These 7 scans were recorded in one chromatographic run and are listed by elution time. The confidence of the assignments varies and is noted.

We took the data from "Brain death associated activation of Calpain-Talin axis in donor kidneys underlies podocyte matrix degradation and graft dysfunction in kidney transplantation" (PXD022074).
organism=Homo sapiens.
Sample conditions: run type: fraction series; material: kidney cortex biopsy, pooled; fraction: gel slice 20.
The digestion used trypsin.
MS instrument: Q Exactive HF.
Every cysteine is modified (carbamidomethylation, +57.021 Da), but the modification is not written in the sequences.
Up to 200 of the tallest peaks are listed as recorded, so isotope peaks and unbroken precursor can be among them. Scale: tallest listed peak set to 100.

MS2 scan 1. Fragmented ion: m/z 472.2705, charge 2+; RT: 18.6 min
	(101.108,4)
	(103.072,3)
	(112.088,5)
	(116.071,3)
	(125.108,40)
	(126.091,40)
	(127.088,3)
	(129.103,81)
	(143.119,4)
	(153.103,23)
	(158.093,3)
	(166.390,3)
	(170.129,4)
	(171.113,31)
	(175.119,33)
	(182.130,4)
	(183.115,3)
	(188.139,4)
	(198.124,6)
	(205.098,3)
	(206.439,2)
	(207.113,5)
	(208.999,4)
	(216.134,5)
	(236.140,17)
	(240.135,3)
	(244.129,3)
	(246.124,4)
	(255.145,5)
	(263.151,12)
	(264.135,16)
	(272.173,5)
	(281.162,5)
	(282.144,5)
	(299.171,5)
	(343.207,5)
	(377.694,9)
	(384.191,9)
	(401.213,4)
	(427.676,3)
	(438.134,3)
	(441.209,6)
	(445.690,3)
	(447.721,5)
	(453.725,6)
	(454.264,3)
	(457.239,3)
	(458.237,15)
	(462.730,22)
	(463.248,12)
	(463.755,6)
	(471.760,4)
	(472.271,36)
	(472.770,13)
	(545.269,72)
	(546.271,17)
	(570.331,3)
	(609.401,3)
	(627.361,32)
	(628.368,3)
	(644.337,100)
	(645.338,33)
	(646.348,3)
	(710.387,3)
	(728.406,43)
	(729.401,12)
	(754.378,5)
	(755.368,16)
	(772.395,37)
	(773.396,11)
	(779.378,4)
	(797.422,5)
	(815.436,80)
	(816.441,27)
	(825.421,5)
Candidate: KSTGGK(+42.01)APR
P(correct): 90%
Explained peaks:
a1 101.108
Imm-R-NH3 112.088
Imm-K(ac)-NH3 126.091
Imm-K(ac) 143.119
y1-NH3 158.093
y1 175.119
a2 188.139
b2-H2O 198.124
b5-H2O^2 207.113
b2 216.134
y2-NH3 255.145
y2 272.173
b3-H2O 299.171
y3 343.207
parent^2 472.271
parent^2 isotope 472.770
y5 570.331
y6 627.361
y6 isotope 628.368
y7-H2O 710.387
y7 728.406
y8-H2O 797.422
y8 815.436
y8 isotope 816.441

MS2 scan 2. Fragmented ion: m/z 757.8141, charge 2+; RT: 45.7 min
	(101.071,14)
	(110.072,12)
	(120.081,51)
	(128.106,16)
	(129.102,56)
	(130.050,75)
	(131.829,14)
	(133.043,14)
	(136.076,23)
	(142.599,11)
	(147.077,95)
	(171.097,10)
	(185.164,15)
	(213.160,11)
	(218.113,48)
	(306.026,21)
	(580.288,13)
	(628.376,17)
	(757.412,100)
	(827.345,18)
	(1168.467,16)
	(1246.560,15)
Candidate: (+42.01)-LTWHSCPEDEAQ
P(correct): 40%
Explained peaks:
Imm-Q 101.071
Imm-H 110.072
a1 128.106
y1-NH3 130.050
Imm-C(cam) 133.043
y1 147.077
y2 218.113
b4 580.288
b6 827.345
b9 1168.467

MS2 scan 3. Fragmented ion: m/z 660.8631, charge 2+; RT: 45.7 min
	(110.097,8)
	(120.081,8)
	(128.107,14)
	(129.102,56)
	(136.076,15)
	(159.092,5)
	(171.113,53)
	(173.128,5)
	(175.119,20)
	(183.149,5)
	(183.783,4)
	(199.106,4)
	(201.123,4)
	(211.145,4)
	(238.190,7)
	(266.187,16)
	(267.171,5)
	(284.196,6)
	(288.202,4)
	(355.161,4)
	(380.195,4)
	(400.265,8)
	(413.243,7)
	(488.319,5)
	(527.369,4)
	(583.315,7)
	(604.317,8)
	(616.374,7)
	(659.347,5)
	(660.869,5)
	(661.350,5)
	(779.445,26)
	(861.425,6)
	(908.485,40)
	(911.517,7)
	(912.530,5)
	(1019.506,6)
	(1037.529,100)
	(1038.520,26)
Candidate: (+42.01)-LKEEYQSLIR
P(correct): 90%
Explained peaks:
a1 128.107
Imm-Y 136.076
internal-SL-CO 173.128
y1 175.119
internal-SL 201.123
b2-H2O 266.187
b2-NH3 267.171
b2 284.196
y2 288.202
b3 413.243
y4 488.319
y9^2 583.315
y5 616.374
y6 779.445
y7 908.485
y8-H2O 1019.506
y8 1037.529

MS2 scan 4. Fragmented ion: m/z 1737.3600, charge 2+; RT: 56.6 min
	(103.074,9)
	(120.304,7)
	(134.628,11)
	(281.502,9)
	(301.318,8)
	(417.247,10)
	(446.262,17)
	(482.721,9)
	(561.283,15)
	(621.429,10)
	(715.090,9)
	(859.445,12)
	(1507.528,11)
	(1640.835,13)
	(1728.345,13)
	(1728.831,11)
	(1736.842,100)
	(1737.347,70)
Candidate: WSGPLSLQEVDEQPQHPLHVTYAGAAVDELGK picked at isotope +2
P(correct): 35%
Other candidates: WSGPLSLQEVDEQPQ(+0.98)HPLHVTYAGAAVDELGK picked at isotope +1 (10%); WSGPLSLQ(+0.98)EVDEQPQHPLHVTYAGAAVDELGK picked at isotope +1 (5%); WSGPLSLQEVDEQ(+0.98)PQHPLHVTYAGAAVDELGK picked at isotope +1 (5%)
Explained peaks (best match):
y4 446.262
y5 561.283
y9 859.445
y16 1640.835

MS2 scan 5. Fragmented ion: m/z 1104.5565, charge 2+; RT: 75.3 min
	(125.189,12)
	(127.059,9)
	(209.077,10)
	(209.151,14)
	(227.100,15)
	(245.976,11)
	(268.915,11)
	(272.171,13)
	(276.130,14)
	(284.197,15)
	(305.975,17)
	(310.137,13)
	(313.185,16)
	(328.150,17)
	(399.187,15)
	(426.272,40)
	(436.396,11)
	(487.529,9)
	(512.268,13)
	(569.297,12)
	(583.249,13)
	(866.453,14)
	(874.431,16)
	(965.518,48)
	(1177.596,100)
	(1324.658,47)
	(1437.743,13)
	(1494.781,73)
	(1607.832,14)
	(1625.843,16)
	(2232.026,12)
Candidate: AMPETAIGLFPDVGGGYFLPR
P(correct): 90%
Explained peaks:
internal-PE 227.100
y2 272.171
internal-IGL 284.197
internal-PET-H2O 310.137
internal-PET 328.150
internal-PETA 399.187
internal-PETAI 512.268
b6-H2O 583.249
y8 866.453
y9 965.518
y11 1177.596
y12 1324.658
y13 1437.743
y14 1494.781
y15 1607.832

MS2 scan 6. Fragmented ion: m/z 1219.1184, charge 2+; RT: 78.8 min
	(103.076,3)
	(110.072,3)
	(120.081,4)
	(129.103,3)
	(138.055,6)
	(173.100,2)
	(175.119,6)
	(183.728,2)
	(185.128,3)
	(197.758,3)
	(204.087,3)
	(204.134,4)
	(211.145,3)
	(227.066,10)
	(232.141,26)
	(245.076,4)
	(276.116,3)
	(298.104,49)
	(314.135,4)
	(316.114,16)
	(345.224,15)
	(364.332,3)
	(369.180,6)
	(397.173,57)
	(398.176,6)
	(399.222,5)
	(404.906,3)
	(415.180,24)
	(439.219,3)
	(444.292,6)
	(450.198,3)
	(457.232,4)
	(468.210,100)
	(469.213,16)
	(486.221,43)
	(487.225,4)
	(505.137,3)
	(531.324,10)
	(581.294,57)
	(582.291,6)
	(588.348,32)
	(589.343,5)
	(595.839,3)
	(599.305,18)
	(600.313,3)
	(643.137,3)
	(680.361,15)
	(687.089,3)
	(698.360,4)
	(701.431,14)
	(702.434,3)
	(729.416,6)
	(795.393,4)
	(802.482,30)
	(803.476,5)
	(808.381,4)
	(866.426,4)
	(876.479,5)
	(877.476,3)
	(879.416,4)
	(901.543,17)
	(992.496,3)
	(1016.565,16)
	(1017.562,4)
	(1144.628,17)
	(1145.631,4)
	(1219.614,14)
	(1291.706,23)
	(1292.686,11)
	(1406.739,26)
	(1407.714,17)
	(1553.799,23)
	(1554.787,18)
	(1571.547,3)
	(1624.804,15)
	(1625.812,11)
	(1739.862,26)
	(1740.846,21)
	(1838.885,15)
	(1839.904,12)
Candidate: (+42.01)-SDAVALVDAFDFQDVTLGSVLGR
P(correct): 70%
Explained peaks:
Imm-F 120.081
y1 175.119
internal-AL 185.128
b2-H2O 227.066
y2 232.141
b2 245.076
b3-H2O 298.104
b3 316.114
y3 345.224
b4-H2O 397.173
b4-H2O isotope 398.176
internal-ALVD 399.222
b4 415.180
y4 444.292
b5-H2O 468.210
b5-H2O isotope 469.213
b5 486.221
b5 isotope 487.225
y5 531.324
b6-H2O 581.294
y6 588.348
b6 599.305
b6 isotope 600.313
b7-H2O 680.361
b7 698.360
y7 701.431
y7 isotope 702.434
b8-H2O 795.393
y8 802.482
b9-H2O 866.426
y9 901.543
y10 1016.565
y10 isotope 1017.562
y11 1144.628
y11 isotope 1145.631
y12 1291.706
y13 1406.739
y14 1553.799
y15 1624.804
y15 isotope 1625.812
y16 1739.862

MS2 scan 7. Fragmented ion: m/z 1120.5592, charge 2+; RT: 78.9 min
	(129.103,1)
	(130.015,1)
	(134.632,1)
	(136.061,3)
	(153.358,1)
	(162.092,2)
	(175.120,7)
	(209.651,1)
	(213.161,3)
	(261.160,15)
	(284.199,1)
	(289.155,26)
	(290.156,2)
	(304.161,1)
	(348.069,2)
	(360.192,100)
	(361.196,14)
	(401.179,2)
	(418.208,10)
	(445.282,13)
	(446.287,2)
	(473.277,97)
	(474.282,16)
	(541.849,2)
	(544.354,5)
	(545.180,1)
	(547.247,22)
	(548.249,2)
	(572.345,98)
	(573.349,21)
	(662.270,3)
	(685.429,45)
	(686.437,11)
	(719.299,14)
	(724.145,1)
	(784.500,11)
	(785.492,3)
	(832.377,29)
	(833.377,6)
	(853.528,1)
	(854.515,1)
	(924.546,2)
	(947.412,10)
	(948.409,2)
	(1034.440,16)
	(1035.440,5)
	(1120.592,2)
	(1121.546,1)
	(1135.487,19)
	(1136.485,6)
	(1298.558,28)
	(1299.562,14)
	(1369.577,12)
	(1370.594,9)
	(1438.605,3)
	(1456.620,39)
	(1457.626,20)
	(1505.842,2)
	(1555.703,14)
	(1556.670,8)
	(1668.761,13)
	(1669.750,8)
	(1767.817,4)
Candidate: (+26.02)-VYAIVLVSAYTSDLGDENER
P(correct): 90%
Explained peaks:
y1 175.120
internal-IV 213.161
a2 261.160
internal-AIV 284.199
b2 289.155
b2 isotope 290.156
y2 304.161
b3 360.192
b3 isotope 361.196
y3-NH3 401.179
y3 418.208
a4 445.282
a4 isotope 446.287
b4 473.277
b4 isotope 474.282
a5 544.354
y4 547.247
y4 isotope 548.249
b5 572.345
b5 isotope 573.349
y5 662.270
b6 685.429
b6 isotope 686.437
y6 719.299
b7 784.500
y7 832.377
y7 isotope 833.377
b8-H2O 853.528
b9-H2O 924.546
y8 947.412
y8 isotope 948.409
y9 1034.440
y9 isotope 1035.440
y10 1135.487
y10 isotope 1136.485
y11 1298.558
y11 isotope 1299.562
y12 1369.577
y13-H2O 1438.605
y13 1456.620
y13 isotope 1457.626
y14 1555.703
y15 1668.761
y16 1767.817